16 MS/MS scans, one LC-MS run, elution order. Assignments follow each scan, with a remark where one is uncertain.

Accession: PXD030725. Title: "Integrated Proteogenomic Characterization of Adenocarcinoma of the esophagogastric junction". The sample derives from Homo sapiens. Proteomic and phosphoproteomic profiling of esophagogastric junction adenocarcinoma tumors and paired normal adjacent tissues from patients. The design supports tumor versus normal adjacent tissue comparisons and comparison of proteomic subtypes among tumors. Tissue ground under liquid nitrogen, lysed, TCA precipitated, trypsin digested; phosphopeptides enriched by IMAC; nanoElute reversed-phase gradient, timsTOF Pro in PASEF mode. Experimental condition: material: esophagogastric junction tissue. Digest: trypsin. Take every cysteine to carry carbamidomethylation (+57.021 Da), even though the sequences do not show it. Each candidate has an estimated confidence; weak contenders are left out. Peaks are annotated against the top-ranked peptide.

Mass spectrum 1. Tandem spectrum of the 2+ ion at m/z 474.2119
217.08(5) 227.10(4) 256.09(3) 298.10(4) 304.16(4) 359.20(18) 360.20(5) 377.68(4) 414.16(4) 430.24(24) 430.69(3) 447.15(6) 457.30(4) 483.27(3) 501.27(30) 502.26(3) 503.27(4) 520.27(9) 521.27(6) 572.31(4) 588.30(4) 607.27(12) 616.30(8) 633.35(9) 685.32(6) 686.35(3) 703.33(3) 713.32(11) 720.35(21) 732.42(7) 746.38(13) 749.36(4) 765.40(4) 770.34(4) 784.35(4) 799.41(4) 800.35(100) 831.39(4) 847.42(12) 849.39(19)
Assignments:
- 359.20: y3+
- 430.24: y4+
- 447.15: b4+
- 483.27: y5-H2O+
- 501.27: y5+
- 616.30: y6+
- 685.32: y7-H2O+
- 703.33: y7+
- 800.35: y8+
What it could be:
#1 FD[-18.0106]SDAASPR | 0.55
#2 FDS[-18.0106]DAASPR | 0.30
Too few site-determining ions to place the modification firmly.

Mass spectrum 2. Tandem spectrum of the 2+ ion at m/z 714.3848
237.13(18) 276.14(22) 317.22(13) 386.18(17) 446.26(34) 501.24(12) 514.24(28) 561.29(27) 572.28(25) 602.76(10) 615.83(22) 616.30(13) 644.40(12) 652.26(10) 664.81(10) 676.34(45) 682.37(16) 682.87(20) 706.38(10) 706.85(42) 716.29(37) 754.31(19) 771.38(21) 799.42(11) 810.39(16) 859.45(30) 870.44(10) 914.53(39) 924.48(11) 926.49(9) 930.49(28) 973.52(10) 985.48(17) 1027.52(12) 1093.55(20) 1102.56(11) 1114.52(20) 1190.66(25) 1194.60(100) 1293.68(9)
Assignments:
- 386.18: b3+
- 514.24: b4+
- 810.39: b7+
- 914.53: y9+
What it could be:
#1 THFQPAQLTTVGK | 0.45
#2 something unlisted | 0.55

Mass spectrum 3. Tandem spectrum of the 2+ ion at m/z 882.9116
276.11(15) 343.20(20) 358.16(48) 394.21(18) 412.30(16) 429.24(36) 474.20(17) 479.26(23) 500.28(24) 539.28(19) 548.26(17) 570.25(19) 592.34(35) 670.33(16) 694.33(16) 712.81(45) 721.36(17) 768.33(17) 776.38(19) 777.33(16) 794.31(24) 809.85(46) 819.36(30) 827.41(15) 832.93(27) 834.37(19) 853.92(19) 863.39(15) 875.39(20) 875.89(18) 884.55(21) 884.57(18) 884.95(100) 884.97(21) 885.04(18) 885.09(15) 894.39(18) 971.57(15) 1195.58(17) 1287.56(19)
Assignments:
- 479.26: b4+
- 548.26: y5+
- 592.34: b5+
- 768.33: y13-NH3++
- 776.38: y7+
- 809.85: b14++
What it could be:
#1 VIEHIMEDLDTNADK with a sodium ion in place of a proton (+21.982 Da) (unlocalised) | 0.40
#2 something unlisted | 0.60

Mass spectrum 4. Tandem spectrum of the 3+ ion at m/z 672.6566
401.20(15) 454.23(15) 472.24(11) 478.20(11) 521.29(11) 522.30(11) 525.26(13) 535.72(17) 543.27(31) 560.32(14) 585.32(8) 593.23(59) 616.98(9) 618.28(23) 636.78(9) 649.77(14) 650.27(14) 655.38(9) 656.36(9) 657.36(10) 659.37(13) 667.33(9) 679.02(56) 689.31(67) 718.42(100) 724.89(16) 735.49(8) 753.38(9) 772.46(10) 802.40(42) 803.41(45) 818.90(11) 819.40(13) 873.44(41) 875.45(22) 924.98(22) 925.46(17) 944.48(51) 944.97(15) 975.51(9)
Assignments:
- 478.20: b8++
- 522.30: y4+
- 535.72: b9++
- 593.23: b10++
- 649.77: b11++
- 650.27: b11++ 13C
- 718.42: y6+
What it could be:
#1 RGWDSSHEDDLPVYLAR | 0.80
#2 something unlisted | 0.20

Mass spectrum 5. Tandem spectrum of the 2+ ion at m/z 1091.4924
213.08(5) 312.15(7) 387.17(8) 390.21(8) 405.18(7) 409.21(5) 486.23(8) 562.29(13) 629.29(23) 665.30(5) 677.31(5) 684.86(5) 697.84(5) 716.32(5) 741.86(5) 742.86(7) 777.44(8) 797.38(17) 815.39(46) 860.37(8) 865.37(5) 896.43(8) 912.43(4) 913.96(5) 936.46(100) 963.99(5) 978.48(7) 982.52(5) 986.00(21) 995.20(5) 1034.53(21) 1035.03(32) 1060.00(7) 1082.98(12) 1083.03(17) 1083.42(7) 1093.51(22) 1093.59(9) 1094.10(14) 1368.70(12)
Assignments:
- 860.37: b7+
- 865.37: b14-NH3++
- 896.43: y14++
- 978.48: y7+
- 1082.98: parent-NH3++
- 1093.51: y8+
What it could be:
#1 M[+15.9949]QDLQEVTQDLHYENFR | 0.65
#2 something unlisted | 0.35

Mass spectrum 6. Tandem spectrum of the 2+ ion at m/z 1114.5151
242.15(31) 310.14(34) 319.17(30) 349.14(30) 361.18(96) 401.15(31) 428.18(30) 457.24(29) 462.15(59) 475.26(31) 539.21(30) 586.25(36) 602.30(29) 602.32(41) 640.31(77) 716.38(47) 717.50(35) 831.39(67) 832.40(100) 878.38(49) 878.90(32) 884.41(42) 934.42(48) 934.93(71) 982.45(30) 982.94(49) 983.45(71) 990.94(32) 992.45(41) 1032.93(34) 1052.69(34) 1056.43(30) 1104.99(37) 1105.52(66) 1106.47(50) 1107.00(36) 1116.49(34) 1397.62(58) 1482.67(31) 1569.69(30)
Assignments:
- 361.18: b3+
- 457.24: b4-NH3+
- 602.32: b5+
- 640.31: y5+
- 716.38: b7+
- 831.39: b8+
- 934.42: y19++
- 1105.52: parent-H2O++
- 1397.62: y14+
- 1569.69: y16+
What it could be:
#1 NFVIQGGDPTGTGTGGESYWGK | 0.75
#2 something unlisted | 0.25

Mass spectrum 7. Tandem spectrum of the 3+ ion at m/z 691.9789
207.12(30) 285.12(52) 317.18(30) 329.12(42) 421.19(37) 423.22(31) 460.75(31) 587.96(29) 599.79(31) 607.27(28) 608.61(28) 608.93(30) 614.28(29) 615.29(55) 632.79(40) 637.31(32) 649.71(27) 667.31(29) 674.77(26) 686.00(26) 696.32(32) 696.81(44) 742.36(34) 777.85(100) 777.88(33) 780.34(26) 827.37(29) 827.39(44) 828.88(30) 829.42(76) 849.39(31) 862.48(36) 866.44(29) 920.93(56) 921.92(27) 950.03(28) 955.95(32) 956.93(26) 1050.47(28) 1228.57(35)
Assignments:
- 207.12: a2+
- 421.19: b3+
- 423.22: y7++
- 696.32: y11++
- 777.85: y12++
- 827.39: y13++
- 955.95: y15++
- 1228.57: y10+
What it could be:
#1 YAWVYYHMDQLEEAQK | 0.90
Formula: C96H132N22O28S | Error: -7.4 ppm | Matched intensity: 24% | Bonds covered: 6 of 15 | Protein match: Interferon-induced protein with tetratricopeptide repeats 5 (IFIT5, Q13325) | Protein's organism: Homo sapiens

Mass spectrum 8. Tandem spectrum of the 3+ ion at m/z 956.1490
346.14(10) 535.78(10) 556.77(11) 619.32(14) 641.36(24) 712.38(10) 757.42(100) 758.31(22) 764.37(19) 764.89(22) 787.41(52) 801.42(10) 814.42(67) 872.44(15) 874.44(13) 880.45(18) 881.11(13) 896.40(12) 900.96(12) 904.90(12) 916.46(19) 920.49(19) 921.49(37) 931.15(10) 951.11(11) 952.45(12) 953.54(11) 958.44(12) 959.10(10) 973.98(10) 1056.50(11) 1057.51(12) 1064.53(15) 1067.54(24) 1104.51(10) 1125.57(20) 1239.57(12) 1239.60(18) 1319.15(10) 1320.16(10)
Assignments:
- 641.36: b11++
- 757.42: y7+
- 764.89: b13++
- 814.42: b14++
- 920.49: y8+
- 973.98: b17++
- 1067.54: y9+
- 1239.60: y11+
- 1319.15: y23++
What it could be:
#1 TQPLQHHNLLVCSVN[+0.9840]GFYPGSIEVR | 0.60
#2 something unlisted | 0.40

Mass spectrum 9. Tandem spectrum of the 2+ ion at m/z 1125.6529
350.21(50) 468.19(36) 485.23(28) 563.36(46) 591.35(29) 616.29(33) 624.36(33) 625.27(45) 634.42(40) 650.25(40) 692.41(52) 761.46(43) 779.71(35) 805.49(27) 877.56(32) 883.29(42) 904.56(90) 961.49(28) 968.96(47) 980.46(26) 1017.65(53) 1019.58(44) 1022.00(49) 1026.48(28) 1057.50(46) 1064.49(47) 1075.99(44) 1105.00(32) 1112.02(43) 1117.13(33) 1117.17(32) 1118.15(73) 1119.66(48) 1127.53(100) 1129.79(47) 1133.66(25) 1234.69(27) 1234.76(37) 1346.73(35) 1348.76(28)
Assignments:
- 350.21: b3+
- 563.36: a5+
- 591.35: b5+
- 624.36: y5+
- 692.41: b6+
- 805.49: b7+
- 904.56: b8+
- 1017.65: b9+
- 1019.58: y18++
- 1117.13: parent-NH3++
- 1346.73: y12+
What it could be:
#1 LVHLQTLVLN[+0.9840]GNPLLHAQLR | 0.30
#2 LVHLQTLVLNGN[+0.9840]PLLHAQLR | 0.10
#3 something unlisted | 0.60
Too few site-determining ions to place the modification firmly.

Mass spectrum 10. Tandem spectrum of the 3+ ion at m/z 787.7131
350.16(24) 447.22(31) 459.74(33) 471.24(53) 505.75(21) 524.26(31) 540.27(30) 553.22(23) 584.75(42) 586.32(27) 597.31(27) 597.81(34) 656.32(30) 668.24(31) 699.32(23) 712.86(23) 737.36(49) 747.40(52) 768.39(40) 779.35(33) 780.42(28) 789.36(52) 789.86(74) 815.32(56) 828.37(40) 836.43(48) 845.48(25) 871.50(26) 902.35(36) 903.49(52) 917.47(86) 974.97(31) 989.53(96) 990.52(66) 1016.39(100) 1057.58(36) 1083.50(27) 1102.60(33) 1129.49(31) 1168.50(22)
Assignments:
- 350.16: b6++
- 584.75: b10++
- 597.31: y9++
- 597.81: y9++ 13C
- 699.32: b6+
- 828.37: b7+
- 917.47: y7+
- 1168.50: b10+
What it could be:
#1 [+26.0157]-VAMSHFEPNEYIHYDLLEK | 0.25
#2 something unlisted | 0.75

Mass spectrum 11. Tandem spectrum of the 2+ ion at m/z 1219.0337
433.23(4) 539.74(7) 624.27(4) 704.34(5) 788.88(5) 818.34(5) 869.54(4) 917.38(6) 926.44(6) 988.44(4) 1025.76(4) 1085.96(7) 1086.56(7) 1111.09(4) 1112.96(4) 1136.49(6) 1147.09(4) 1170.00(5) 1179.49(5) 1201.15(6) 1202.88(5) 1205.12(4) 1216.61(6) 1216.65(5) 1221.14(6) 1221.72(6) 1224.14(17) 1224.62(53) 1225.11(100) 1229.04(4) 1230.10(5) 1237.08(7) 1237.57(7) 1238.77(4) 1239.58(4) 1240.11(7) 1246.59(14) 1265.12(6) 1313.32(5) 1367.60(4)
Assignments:
- 818.34: y7+
- 917.38: b8+
- 1085.96: b19++
- 1112.96: y19++
- 1136.49: b20++
What it could be:
#1 VLSEDEEDVDFDIIHNANDTF | 0.80
#2 something unlisted | 0.20

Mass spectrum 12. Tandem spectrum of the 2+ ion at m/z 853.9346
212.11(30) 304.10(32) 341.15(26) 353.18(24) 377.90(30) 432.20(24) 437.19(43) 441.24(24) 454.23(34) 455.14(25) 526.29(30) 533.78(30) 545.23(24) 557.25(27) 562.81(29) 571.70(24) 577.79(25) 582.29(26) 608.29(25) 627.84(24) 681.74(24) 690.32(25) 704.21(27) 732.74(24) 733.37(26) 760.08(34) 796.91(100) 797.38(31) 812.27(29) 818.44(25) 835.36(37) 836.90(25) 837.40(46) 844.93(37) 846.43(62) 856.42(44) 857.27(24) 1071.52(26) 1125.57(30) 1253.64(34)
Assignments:
- 212.11: b2+
- 341.15: b3+
- 454.23: b4+
- 582.29: b5+
- 796.91: y13++
- 844.93: parent-H2O++
- 1125.57: y9+
- 1253.64: y10+
What it could be:
#1 NPELQN[+0.9840]LLLDDFFK | 0.35
#2 something unlisted | 0.65

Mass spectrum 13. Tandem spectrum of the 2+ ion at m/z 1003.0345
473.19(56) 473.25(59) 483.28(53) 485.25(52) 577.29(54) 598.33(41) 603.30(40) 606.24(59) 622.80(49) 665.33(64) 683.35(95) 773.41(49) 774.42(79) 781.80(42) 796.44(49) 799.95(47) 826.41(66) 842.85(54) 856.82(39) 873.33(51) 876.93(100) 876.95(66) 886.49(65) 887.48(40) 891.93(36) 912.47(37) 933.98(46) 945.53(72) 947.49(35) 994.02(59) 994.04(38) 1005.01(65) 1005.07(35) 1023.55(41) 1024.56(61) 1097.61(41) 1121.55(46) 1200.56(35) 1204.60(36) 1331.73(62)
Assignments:
- 473.19: y4-NH3+
- 483.28: b4+
- 603.30: y5+
- 683.35: b6+
- 773.41: y7+
- 796.44: b7+
- 826.41: y15++
- 876.95: y16++
- 886.49: y8+
- 994.02: parent-H2O++
- 1023.55: y9+
- 1331.73: b12+
What it could be:
#1 [+26.0157]-ILTEAEIDAHLVALAERD | 0.90
Error: +0.8 ppm | Matched intensity: 33% | Bonds covered: 10 of 17 | Protein match: Proteasome subunit alpha type-6 (PSMA6, P60900) | Protein's organism: Homo sapiens

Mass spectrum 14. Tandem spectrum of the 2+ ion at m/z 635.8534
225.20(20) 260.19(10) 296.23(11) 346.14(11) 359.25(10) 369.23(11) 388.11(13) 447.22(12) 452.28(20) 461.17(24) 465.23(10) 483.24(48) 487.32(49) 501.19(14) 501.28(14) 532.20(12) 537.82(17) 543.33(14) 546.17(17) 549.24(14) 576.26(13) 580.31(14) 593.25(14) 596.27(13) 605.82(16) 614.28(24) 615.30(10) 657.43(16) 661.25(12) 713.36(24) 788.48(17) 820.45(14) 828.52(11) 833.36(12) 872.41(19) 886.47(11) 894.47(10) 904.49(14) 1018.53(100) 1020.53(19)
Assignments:
- 225.20: a2+
- 260.19: y2+
- 346.14: internal DMV
- 461.17: internal DDMV
- 465.23: b4-H2O+
- 483.24: b4+
- 487.32: y4+
- 596.27: b5-H2O+
- 614.28: b5+
- 657.43: y6+
- 713.36: b6+
- 788.48: y7+
- 886.47: y8-NH3+
- 1018.53: y9+
What it could be:
#1 [+26.0157]-LIDDMVAQVLK | 0.90
Error: -6.3 ppm | Matched intensity: 52% | Bonds covered: 6 of 10 | Protein match: Isocitrate dehydrogenase [NADP], mitochondrial (IDH2, P48735) | Protein's organism: Homo sapiens

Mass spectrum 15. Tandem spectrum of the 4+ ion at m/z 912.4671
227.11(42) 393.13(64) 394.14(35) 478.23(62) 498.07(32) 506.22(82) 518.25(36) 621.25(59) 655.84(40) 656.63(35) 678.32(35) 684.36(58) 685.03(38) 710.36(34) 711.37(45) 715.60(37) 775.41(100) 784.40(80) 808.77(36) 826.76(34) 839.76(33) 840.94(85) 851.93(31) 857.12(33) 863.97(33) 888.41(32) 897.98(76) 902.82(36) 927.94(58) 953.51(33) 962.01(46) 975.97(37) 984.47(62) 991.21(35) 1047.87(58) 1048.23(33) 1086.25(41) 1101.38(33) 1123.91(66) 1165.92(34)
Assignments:
- 227.11: y2+
- 393.13: b3+
- 478.23: a4+
- 506.22: b4+
- 621.25: b5+
- 655.84: y12++
- 684.36: y18+++
- 711.37: y13-H2O++
- 775.41: y7+
- 784.40: y14++
- 840.94: y15++
- 1047.87: y27+++
- 1123.91: y29+++
What it could be:
#1 YNDIDLTIDKEIYEQLLQEGIDHLLAQHVAH | 0.90
Formula: C163H252N42O53 | Error: +2.1 ppm | Matched intensity: 45% | Bonds covered: 10 of 30 | Protein match: Glutamate--cysteine ligase catalytic subunit (GCLC, P48506) | Protein's organism: Homo sapiens

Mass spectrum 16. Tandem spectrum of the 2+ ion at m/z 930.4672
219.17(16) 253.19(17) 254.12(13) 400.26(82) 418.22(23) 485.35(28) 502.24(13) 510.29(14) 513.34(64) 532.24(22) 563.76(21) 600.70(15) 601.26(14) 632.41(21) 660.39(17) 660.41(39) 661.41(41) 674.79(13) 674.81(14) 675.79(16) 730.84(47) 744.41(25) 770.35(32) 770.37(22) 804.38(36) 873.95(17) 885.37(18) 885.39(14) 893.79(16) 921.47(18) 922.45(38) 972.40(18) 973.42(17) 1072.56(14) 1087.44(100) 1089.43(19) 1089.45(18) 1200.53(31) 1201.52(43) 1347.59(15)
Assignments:
- 253.19: b2+
- 400.26: b3+
- 485.35: a4+
- 513.34: b4+
- 532.24: y4+
- 660.41: b5+
- 730.84: y12++
- 770.35: y6+
- 770.37: b13-H2O++
- 804.38: y13++
- 885.37: y7+
- 921.47: parent-H2O++
- 972.40: y8+
- 1072.56: b9-H2O+
- 1087.44: y9+
- 1200.53: y10+
- 1347.59: y11+
What it could be:
#1 [+26.0157]-ILFIFIDSDHTDNQR | 0.90
Error: -0.8 ppm | Matched intensity: 57% | Bonds covered: 9 of 14 | Protein match: Protein disulfide-isomerase (P4HB, P07237) | Protein's organism: Homo sapiens